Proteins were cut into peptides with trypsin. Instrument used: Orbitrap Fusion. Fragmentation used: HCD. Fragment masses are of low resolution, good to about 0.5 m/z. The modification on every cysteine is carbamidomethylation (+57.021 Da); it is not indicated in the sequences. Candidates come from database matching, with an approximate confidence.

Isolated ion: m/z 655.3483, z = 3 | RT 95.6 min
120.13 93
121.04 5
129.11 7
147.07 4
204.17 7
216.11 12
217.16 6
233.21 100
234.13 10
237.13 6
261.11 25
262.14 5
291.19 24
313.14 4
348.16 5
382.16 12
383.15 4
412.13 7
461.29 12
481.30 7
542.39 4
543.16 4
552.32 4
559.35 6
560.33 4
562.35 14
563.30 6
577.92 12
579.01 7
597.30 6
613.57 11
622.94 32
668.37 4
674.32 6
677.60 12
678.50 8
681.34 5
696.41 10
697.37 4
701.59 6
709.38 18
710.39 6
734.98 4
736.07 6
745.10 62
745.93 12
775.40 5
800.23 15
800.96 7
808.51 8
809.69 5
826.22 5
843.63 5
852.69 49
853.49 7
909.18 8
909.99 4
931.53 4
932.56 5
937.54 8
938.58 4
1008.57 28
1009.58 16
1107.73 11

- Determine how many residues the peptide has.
  It has 18 residues.

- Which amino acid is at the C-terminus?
  Lysine [K].

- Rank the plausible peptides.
  FLSQPFHVAEVFTGISGK - 0.99

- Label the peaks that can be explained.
  a2 = 233.21; imm. F = 120.13; y14^2 = 745.10; y16^2 = 852.69; y12^2 = 622.94; y10 = 1008.57; b2 = 261.11; y3 = 291.19; y7 = 709.38; y6 = 562.35; y5 = 461.29; y11 = 1107.73; y13^2 = 696.41; y17^2 = 909.18; y9 = 937.54; y8 = 808.51; y2 = 204.17; y1-18 = 129.11; y7 isotope = 710.39; y6 isotope = 563.30; y8 isotope = 809.69; b3 = 348.16; y1 = 147.07

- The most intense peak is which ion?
  For m/z 233.21, the assignment is a2: the first 2 residues (FL), charge 1+, minus CO.

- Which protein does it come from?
  ATP synthase subunit beta (atpD, A0A147J474, Sphingomonas sanguinis), residues 426 to 443.

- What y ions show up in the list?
  y1, y2, y3, y5, y6, y7, y8, y9, y10, y11, y12, y13, y14, y16 and y17.

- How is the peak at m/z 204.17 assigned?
  Identity of m/z 204.17: y2 - the last 2 residues (GK), charge 1+.